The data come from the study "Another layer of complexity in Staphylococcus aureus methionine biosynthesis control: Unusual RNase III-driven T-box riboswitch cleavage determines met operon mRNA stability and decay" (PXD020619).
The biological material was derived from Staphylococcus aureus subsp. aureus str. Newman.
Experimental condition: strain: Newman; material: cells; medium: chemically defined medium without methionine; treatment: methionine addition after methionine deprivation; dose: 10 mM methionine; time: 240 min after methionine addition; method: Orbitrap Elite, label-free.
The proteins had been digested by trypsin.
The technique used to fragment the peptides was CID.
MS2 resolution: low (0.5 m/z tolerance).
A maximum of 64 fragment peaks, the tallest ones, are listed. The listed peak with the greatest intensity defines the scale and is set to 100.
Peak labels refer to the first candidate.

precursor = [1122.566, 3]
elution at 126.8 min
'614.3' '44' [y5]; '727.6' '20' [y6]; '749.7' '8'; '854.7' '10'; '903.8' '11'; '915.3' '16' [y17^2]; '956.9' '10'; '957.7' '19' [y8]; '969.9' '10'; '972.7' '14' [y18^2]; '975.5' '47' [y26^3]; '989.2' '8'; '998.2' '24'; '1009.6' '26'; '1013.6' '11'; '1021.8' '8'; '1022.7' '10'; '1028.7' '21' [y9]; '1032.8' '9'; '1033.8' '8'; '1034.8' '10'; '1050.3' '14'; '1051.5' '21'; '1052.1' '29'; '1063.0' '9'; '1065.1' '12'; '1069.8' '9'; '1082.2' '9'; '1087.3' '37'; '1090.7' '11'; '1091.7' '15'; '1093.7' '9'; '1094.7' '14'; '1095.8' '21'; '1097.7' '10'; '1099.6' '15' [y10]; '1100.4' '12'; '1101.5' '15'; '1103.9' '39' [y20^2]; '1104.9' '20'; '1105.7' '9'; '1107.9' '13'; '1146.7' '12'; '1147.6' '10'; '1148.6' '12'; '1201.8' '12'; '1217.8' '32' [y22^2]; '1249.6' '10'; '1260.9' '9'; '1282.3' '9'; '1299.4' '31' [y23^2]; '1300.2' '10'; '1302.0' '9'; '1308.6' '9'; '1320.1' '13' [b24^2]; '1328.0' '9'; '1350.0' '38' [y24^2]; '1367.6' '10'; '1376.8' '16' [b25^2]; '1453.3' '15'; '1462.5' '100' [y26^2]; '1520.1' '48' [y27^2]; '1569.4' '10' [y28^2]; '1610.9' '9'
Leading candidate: LDVDPQTYEVYVDGEKITSNAATELPLTQR, 99%
Chemical formula: C147H233N37O53
Explained intensity: 47%
Cleavages seen: 14 of 29
From protein: Urease subunit alpha (ureC, A6QJD0)
Location: 538-567
Species: Staphylococcus aureus
Precursor neutral mass: 3364.676 Da